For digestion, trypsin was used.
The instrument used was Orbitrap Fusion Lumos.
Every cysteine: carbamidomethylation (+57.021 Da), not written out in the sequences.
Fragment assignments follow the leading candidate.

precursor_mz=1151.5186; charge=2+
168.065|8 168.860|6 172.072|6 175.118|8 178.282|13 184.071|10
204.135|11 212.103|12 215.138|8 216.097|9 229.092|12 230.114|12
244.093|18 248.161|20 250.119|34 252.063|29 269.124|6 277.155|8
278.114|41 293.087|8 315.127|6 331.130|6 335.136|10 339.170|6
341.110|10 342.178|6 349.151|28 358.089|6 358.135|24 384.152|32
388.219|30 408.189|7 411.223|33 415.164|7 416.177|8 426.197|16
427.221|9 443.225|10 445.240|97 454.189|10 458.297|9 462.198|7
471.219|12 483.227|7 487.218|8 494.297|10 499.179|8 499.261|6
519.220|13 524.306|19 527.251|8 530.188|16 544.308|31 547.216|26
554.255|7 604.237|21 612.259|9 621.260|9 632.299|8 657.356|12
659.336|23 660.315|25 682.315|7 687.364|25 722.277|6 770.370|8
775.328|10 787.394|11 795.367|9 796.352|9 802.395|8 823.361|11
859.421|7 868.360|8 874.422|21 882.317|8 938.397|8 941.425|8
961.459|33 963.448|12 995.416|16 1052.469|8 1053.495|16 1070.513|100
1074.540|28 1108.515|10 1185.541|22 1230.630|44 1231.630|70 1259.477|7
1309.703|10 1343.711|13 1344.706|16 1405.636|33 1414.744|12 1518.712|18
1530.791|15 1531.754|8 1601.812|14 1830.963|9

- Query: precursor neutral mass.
  2301.023 Da, found by subtracting 1.00728 from the m/z and multiplying the difference by 2.

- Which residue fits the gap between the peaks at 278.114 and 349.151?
  A gap of 71.037 fits alanine (A), residue mass 71.037.

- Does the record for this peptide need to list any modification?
  No, none.

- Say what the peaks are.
  248.161 y2; 250.119 a2; 269.124 int(PNG); 278.114 b2; 335.136 int(NGY); 349.151 b3; 384.152 int(DPNG); 411.223 y3; 524.306 y4; 547.216 b5-17; 604.237 b6-17; 621.260 b6; 687.364 y5; 802.395 y6; 859.421 y7; 1053.495 y9-17; 1070.513 y9; 1185.541 y10; 1405.636 y12; 1518.712 y13

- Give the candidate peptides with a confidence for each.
  NYATNGYLGYDPNGDYIYTK (confidence 0.99)

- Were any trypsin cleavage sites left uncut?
  No site was missed.

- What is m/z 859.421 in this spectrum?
  m/z 859.421 = y7; the last 7 residues (GDYIYTK), charge 1+.